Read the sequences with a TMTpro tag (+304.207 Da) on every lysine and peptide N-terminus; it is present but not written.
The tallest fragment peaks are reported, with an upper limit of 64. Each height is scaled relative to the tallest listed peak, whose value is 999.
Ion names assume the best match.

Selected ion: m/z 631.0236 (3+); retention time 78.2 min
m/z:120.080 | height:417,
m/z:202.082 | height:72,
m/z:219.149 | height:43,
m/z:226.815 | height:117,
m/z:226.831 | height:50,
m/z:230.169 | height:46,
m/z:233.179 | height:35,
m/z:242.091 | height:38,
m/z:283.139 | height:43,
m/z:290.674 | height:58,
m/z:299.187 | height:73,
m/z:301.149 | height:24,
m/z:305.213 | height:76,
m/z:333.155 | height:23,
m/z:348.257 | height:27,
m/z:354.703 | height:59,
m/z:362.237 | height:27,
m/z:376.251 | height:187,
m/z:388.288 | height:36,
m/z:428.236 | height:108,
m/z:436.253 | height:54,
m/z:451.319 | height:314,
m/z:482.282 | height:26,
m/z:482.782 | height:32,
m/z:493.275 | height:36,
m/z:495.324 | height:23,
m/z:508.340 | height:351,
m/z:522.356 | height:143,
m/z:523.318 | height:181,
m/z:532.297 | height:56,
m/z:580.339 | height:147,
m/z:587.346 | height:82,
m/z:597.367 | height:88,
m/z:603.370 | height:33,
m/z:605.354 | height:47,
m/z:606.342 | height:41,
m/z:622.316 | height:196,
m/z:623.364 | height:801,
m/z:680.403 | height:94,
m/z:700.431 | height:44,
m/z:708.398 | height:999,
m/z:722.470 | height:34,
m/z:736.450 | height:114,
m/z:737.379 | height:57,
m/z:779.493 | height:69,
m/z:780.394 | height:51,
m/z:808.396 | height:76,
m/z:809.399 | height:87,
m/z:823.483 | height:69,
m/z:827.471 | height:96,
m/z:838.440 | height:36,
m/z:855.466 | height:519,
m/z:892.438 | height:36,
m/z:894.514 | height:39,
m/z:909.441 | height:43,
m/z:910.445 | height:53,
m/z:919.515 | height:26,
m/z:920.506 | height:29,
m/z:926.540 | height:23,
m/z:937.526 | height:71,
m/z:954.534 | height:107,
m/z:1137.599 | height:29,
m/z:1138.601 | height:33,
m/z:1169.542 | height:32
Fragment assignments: 120.080 imm F, 202.082 int(NS), 283.139 int(VNS-H2O), 301.149 int(VNS), 305.213 cleaved tag, 333.155 int(FGQ), 348.257 a1, 376.251 b1, 451.319 y1, 495.324 a2, 508.340 y2, 523.318 b2, 580.339 b3, 605.354 y3-H2O, 606.342 y3-NH3, 623.364 y3, 680.403 a4, 708.398 b4, 736.450 y4, 823.483 y5, 827.471 a5, 838.440 b5-NH3, 855.466 b5, 919.515 y6-H2O, 920.506 y6-NH3, 926.540 a6, 937.526 y6, 954.534 b6, 1137.599 b8-H2O, 1138.601 b8-H2O isotope
Possible sequences:
  AFGQFVNSLN(+0.98)GK - 99%
Modifications: deamidation on N10
Mass error: -0.4 ppm
Backbone bonds with an ion: 11 of 11
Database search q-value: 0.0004
Protein: Leucine dehydrogenase (Bd2028, Q6MLI1)
Location: 104-115
Taxon: Bdellovibrio bacteriovorus
Precursor neutral mass: 1890.049 Da
Stretches of unproven order: none

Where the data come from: Digestion was done with trypsin. The instrument used was Orbitrap Fusion Lumos.